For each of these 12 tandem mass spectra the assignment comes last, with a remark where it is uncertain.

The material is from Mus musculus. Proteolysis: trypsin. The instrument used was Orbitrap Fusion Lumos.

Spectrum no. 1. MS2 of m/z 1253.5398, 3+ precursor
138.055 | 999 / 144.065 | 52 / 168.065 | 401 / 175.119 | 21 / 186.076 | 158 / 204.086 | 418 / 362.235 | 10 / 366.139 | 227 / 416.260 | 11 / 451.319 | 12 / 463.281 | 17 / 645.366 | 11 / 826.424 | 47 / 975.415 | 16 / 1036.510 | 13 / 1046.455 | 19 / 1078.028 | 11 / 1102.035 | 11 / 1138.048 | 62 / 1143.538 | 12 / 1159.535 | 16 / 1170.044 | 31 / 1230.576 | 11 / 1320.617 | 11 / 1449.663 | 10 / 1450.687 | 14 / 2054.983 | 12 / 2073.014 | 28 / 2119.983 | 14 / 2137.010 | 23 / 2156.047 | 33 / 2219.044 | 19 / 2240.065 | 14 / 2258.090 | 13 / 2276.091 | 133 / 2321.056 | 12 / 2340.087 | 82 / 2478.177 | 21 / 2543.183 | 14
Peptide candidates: unknown

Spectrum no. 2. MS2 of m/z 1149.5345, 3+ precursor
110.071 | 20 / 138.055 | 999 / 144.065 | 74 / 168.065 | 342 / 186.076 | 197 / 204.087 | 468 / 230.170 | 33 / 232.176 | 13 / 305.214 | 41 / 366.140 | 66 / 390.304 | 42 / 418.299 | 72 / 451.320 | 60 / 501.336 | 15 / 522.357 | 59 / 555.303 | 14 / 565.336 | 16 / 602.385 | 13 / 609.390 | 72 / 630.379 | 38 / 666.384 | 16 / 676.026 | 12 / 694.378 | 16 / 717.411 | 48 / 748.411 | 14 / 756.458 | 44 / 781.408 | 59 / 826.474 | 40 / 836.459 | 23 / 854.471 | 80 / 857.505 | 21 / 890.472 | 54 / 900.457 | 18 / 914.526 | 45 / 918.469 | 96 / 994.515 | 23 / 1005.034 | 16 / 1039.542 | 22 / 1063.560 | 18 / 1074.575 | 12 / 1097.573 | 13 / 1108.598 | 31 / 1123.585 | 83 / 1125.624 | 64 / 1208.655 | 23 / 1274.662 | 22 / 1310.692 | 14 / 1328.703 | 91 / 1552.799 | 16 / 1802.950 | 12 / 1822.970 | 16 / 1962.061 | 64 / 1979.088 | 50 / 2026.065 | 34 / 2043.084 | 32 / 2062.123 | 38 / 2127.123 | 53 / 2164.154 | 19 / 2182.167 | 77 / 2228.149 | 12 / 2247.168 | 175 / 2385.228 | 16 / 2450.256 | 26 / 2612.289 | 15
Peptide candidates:
1) (+304.21)-IM(+15.99)ESHPNGTFSAK(+304.21), glycosylated (about 1404 Da of glycan, composition uncertain) (prob. 0.90)
Assignments:
451.320,y(1)
522.357,y(2)
609.390,y(3)
756.458,y(4)
857.505,y(5)
914.526,y(6)
1125.624,y(8)
418.299,b(1)
565.336,b(2)
694.378,b(3)
781.408,b(4)
918.469,b(5)
1108.598,y(8)-NH3
501.336,b(2)-CH4SO
630.379,b(3)-CH4SO
717.411,b(4)-CH4SO
854.471,b(5)-CH4SO
900.457,b(5)-H2O
390.304,a(1)
666.384,a(3)
890.472,a(5)
138.055,HexNAc fragment oxonium
144.065,HexNAc fragment oxonium
168.065,HexNAc-2H2O oxonium
186.076,HexNAc-H2O oxonium
204.087,HexNAc oxonium
366.140,HexHexNAc oxonium
1123.585,Y1++
2043.084,Y0
110.071,imm(H)
305.214,tag ion

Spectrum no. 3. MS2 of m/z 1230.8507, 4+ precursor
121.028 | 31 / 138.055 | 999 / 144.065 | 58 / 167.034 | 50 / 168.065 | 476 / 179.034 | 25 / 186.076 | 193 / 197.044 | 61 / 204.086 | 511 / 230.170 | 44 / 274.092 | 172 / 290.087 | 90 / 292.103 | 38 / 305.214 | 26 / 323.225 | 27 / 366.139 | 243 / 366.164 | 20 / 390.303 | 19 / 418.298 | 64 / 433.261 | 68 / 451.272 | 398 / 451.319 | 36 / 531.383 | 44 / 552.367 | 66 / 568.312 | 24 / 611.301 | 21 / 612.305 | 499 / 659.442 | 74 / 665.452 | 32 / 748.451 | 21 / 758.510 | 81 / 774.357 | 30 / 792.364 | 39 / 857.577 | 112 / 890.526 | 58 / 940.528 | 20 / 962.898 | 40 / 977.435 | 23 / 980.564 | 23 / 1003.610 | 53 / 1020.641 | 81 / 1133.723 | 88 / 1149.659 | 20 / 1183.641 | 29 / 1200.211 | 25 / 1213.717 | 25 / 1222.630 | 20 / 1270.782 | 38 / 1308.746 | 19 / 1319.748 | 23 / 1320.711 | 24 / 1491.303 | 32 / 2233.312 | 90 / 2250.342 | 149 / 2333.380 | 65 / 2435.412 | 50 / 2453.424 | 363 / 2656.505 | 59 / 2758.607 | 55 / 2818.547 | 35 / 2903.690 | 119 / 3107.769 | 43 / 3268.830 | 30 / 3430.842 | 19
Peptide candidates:
1) (+304.21)-LLQVVYLHSNNITK(+304.21), glycosylated (about 2670 Da of glycan, composition uncertain) (prob. 0.90)
Assignments:
451.319,y(1)
552.367,y(2)
665.452,y(3)
980.564,y(6)
418.298,b(1)
531.383,b(2)
659.442,b(3)
758.510,b(4)
857.577,b(5)
1020.641,b(6)
1133.723,b(7)
1270.782,b(8)
1003.610,b(6)-NH3
390.303,a(1)
138.055,HexNAc fragment oxonium
144.065,HexNAc fragment oxonium
168.065,HexNAc-2H2O oxonium
186.076,HexNAc-H2O oxonium
204.086,HexNAc oxonium
366.139,HexHexNAc oxonium
2250.342,Y0
2453.424,Y1
2656.505,Y2
2818.547,Y3
305.214,tag ion

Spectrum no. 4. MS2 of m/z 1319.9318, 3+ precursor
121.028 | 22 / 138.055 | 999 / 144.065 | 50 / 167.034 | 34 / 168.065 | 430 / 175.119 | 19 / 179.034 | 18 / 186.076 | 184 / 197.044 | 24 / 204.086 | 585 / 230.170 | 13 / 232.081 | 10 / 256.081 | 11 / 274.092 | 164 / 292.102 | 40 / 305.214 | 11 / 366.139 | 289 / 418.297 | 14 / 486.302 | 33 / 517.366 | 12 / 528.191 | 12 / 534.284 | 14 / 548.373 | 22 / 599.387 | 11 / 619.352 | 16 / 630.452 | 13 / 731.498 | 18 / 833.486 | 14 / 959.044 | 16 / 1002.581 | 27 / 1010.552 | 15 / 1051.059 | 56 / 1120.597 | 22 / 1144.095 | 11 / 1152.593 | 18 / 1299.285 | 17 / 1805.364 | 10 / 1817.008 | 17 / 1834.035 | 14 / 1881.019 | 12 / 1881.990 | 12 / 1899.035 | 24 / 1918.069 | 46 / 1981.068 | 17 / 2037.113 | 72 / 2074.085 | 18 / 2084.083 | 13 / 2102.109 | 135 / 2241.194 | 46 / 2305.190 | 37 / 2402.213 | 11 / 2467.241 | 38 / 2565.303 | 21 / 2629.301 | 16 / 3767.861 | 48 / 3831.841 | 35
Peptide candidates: no reliable match

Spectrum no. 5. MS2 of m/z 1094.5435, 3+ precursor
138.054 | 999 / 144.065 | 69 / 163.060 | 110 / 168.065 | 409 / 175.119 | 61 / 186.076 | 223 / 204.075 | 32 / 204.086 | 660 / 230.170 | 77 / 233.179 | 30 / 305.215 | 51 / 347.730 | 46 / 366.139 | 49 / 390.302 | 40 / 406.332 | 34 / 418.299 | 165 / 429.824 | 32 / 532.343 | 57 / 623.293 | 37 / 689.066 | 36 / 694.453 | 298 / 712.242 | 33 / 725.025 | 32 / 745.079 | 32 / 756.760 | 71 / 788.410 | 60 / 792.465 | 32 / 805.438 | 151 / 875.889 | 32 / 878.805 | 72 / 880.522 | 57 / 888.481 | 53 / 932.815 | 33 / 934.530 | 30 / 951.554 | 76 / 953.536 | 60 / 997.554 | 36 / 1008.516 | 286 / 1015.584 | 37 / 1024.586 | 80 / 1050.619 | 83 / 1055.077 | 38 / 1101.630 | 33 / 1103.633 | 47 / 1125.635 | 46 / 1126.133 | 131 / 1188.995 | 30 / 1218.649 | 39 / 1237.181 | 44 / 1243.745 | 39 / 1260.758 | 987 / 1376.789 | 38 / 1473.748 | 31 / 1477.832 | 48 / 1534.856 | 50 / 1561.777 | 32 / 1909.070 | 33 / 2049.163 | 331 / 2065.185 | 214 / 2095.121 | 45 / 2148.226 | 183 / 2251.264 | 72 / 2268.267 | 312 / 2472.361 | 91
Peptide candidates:
1) (+304.21)-LN(+1216.42)GTDPIVAADSK(+304.21)R (prob. 0.90)
Assignments:
175.119,y(1)
694.453,y(3)
347.730,y(3)++
880.522,y(5)
951.554,y(6)
1050.619,y(7)
1260.758,y(9)
418.299,b(1)
532.343,b(2)
805.438,b(5)
934.530,y(6)-NH3
788.410,b(5)-NH3
997.554,b(7)-H2O
390.302,a(1)
138.054,HexNAc fragment oxonium
144.065,HexNAc fragment oxonium
168.065,HexNAc-2H2O oxonium
186.076,HexNAc-H2O oxonium
204.086,HexNAc oxonium
366.139,HexHexNAc oxonium
689.066,Y0+++
756.760,Y1+++
2065.185,Y0
2268.267,Y1
305.215,tag ion

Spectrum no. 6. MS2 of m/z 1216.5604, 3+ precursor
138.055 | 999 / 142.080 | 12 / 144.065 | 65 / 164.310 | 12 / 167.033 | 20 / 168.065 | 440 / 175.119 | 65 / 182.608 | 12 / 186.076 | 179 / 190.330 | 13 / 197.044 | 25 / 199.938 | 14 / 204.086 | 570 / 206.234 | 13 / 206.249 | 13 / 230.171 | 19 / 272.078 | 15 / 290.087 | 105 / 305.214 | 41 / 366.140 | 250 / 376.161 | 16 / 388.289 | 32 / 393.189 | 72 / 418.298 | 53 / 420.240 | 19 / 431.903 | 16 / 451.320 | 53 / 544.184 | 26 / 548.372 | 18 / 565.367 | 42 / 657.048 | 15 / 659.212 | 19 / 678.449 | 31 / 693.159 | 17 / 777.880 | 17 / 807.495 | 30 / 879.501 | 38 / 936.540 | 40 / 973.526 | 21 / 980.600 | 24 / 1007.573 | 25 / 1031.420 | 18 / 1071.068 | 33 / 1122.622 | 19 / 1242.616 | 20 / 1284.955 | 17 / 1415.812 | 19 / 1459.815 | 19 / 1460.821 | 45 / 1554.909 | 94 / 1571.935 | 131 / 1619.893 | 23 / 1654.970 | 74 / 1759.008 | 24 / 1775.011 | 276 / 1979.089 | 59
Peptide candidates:
1) (+304.21)-LFIEEANK(+304.21) plus an N-glycan near 2076 Da; its composition is open (prob. 0.90)
Assignments:
451.320,y(1)
418.298,b(1)
565.367,b(2)
678.449,b(3)
807.495,b(4)
936.540,b(5)
1007.573,b(6)
138.055,HexNAc fragment oxonium
144.065,HexNAc fragment oxonium
168.065,HexNAc-2H2O oxonium
186.076,HexNAc-H2O oxonium
204.086,HexNAc oxonium
366.140,HexHexNAc oxonium
1571.935,Y0
1775.011,Y1
305.214,tag ion

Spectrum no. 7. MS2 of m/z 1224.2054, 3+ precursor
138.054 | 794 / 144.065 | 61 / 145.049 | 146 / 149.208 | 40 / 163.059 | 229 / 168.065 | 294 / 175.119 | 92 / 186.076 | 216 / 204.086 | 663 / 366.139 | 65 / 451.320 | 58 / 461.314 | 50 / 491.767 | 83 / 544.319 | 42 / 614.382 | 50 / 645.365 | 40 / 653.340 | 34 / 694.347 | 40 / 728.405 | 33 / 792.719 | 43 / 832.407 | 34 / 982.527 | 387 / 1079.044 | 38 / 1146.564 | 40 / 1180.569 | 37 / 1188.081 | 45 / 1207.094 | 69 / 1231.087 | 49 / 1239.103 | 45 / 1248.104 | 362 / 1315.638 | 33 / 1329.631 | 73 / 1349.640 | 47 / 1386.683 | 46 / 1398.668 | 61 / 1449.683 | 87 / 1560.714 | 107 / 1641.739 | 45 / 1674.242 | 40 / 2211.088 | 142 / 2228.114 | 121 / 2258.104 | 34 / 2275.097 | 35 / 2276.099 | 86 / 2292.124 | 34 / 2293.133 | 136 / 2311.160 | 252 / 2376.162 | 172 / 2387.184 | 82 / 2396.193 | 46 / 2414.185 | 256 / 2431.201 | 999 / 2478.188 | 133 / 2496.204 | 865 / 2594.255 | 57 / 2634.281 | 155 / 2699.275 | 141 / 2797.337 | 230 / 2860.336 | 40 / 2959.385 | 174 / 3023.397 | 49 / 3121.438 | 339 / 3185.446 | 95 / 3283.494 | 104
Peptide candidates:
1) [+304.2071]-RGTFTDC[+45.9877]ALAN[+1378.4757]M[+15.9949]TQQIR (prob. 0.90)
Assignments:
175.119,y(1)
544.319,y(4)
645.365,y(5)
461.314,b(1)
982.527,b(6)
491.767,b(6)++
1315.638,b(9)
1386.683,b(10)
728.405,y(6)-CH4SO
138.054,HexNAc fragment oxonium
144.065,HexNAc fragment oxonium
168.065,HexNAc-2H2O oxonium
186.076,HexNAc-H2O oxonium
204.086,HexNAc oxonium
366.139,HexHexNAc oxonium
832.407,Y1+++
1146.564,Y0++
1248.104,Y1++
1349.640,Y2++
2292.124,Y0
2860.336,Y3

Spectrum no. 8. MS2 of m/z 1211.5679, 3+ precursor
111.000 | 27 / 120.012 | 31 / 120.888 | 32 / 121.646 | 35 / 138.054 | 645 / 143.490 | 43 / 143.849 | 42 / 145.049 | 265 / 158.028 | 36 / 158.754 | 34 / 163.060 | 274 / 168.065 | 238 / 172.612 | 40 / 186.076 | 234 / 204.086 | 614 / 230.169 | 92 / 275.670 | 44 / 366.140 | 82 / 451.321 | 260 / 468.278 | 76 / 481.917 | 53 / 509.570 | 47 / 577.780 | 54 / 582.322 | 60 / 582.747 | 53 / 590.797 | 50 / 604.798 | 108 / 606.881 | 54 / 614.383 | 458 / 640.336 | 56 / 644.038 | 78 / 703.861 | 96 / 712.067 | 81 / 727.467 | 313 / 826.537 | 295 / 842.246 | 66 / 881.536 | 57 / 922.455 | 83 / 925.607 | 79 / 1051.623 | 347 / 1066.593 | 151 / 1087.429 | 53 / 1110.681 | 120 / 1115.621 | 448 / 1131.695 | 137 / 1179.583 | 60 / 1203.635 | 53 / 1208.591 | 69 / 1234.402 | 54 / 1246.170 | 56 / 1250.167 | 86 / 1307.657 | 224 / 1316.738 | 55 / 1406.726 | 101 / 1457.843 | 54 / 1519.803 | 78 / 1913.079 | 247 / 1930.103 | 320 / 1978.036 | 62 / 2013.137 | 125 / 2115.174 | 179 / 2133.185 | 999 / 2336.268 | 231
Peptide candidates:
1) (+304.21)-YN(+1702.58)HTGQVVIYK(+304.21) (prob. 0.90)
Assignments:
451.321,y(1)
614.383,y(2)
727.467,y(3)
826.537,y(4)
925.607,y(5)
1110.681,y(7)
468.278,b(1)
582.322,b(2)
1203.635,b(8)
1316.738,b(9)
138.054,HexNAc fragment oxonium
168.065,HexNAc-2H2O oxonium
186.076,HexNAc-H2O oxonium
204.086,HexNAc oxonium
366.140,HexHexNAc oxonium
644.038,Y0+++
1930.103,Y0
2133.185,Y1
2336.268,Y2

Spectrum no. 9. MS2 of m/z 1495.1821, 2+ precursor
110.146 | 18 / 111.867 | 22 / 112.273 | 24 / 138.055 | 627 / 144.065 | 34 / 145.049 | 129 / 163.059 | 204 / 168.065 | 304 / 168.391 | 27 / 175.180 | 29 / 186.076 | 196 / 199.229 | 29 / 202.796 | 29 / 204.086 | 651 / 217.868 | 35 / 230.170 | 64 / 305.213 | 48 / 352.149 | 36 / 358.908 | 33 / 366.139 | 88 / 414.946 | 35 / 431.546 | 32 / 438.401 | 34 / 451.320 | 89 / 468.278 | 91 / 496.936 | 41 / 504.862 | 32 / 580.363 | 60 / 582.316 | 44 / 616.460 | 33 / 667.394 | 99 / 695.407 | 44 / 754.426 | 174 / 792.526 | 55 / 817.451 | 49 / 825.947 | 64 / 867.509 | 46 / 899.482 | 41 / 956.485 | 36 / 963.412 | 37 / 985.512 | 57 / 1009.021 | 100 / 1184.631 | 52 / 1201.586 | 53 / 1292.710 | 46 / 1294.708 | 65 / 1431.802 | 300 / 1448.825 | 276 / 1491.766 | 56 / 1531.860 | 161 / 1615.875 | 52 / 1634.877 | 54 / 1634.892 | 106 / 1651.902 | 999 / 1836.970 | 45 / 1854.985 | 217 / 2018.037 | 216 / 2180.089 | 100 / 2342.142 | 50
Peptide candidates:
1) (+304.21)-YN(+1540.53)ISSEK(+304.21) (prob. 0.90)
Assignments:
451.320,y(1)
580.363,y(2)
667.394,y(3)
754.426,y(4)
867.509,y(5)
468.278,b(1)
582.316,b(2)
695.407,b(3)
138.055,HexNAc fragment oxonium
144.065,HexNAc fragment oxonium
168.065,HexNAc-2H2O oxonium
186.076,HexNAc-H2O oxonium
204.086,HexNAc oxonium
366.139,HexHexNAc oxonium
1009.021,Y3++
1448.825,Y0
1651.902,Y1
1854.985,Y2
305.213,tag ion

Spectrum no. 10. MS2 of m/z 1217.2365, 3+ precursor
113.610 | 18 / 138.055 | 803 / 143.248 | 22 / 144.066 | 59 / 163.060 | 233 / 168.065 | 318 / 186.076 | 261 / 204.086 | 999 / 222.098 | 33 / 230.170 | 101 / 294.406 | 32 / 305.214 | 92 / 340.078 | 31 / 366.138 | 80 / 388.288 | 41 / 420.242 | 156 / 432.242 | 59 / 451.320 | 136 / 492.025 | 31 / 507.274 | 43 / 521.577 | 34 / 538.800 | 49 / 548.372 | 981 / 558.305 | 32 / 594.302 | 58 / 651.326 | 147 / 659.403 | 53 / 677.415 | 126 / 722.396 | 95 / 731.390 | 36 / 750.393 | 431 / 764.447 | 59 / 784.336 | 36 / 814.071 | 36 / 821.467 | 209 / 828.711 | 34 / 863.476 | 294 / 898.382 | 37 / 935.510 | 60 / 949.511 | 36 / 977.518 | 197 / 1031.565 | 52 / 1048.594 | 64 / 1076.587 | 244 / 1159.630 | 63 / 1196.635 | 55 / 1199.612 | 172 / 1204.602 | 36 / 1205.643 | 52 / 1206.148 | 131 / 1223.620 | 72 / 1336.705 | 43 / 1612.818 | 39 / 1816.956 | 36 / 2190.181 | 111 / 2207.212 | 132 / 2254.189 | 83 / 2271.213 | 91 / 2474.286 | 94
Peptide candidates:
1) (+304.21)-DSSGVINVM(+15.99)LN(+1378.48)GSEPK(+304.21) (prob. 0.90)
Assignments:
451.320,y(1)
548.372,y(2)
677.415,y(3)
764.447,y(4)
821.467,y(5)
935.510,y(6)
1048.594,y(7)
420.242,b(1)
507.274,b(2)
594.302,b(3)
651.326,b(4)
750.393,b(5)
863.476,b(6)
977.518,b(7)
1076.587,b(8)
1223.620,b(9)
1336.705,b(10)
659.403,y(3)-H2O
1031.565,y(7)-NH3
1159.630,b(9)-CH4SO
722.396,a(5)
138.055,HexNAc fragment oxonium
144.066,HexNAc fragment oxonium
168.065,HexNAc-2H2O oxonium
186.076,HexNAc-H2O oxonium
204.086,HexNAc oxonium
366.138,HexHexNAc oxonium
2271.213,Y0
2474.286,Y1
305.214,tag ion

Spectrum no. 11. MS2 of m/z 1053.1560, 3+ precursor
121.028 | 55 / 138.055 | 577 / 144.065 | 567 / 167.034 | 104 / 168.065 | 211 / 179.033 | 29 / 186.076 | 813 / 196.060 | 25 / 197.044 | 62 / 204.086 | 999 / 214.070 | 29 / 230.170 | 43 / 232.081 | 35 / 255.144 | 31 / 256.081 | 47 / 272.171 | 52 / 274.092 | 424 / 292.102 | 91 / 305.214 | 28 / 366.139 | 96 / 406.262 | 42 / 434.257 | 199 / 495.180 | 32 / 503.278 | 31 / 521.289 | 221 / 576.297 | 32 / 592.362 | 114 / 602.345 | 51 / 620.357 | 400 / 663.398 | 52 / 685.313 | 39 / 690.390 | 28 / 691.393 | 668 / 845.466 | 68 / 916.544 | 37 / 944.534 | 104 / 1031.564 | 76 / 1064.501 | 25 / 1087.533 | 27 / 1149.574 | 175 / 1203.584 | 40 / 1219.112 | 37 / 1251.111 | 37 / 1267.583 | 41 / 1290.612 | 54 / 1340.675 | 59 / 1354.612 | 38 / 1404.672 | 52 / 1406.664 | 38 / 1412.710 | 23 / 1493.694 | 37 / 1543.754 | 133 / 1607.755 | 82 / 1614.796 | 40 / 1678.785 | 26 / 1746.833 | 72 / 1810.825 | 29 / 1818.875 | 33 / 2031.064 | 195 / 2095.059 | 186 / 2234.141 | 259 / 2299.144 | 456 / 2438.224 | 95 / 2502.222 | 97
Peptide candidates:
1) (+304.21)-ESVAPGVSPTSASM(+15.99)TTPR + O-linked sugar of composition HexNAc3Hex1NeuAc1 (+1062.386 Da) (site open) (prob. 0.90)
Assignments:
272.171,y(2)
1064.501,y(10)
1404.672,y(14)
434.257,b(1)
521.289,b(2)
620.357,b(3)
691.393,b(4)
845.466,b(6)
944.534,b(7)
1031.564,b(8)
255.144,y(2)-NH3
1087.533,y(11)-CH4SO
1340.675,y(14)-CH4SO
503.278,b(2)-H2O
602.345,b(3)-H2O
406.262,a(1)
592.362,a(3)
663.398,a(4)
916.544,a(7)
138.055,HexNAc fragment oxonium
144.065,HexNAc fragment oxonium
168.065,HexNAc-2H2O oxonium
186.076,HexNAc-H2O oxonium
204.086,HexNAc oxonium
274.092,NeuAc-H2O oxonium
292.102,NeuAc oxonium
366.139,HexHexNAc oxonium
1149.574,Y1++
2095.059,Y0
305.214,tag ion

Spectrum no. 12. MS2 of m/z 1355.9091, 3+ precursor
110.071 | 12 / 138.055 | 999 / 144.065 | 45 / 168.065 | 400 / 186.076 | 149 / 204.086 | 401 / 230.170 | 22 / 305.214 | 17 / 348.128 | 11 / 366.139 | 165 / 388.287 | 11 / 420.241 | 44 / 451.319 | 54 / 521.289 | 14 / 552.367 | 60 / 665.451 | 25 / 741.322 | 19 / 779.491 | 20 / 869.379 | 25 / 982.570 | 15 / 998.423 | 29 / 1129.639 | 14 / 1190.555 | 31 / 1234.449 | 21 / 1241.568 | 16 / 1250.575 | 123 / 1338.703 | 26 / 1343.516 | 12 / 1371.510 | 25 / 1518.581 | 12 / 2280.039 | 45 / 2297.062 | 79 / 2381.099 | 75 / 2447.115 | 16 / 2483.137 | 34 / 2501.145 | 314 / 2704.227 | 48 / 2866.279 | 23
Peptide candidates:
1) (+304.21)-DTC(+45.99)AQEC(+45.99)SHFNLTK(+304.21) with an N-glycan of about 1769 Da, composition not settled (prob. 0.90)
Assignments:
451.319,y(1)
552.367,y(2)
665.451,y(3)
779.491,y(4)
420.241,b(1)
521.289,b(2)
741.322,b(4)
869.379,b(5)
998.423,b(6)
1234.449,b(8)
1371.510,b(9)
1518.581,b(10)
1343.516,a(9)
138.055,HexNAc fragment oxonium
144.065,HexNAc fragment oxonium
168.065,HexNAc-2H2O oxonium
186.076,HexNAc-H2O oxonium
204.086,HexNAc oxonium
366.139,HexHexNAc oxonium
1250.575,Y1++
2297.062,Y0
110.071,imm(H)
305.214,tag ion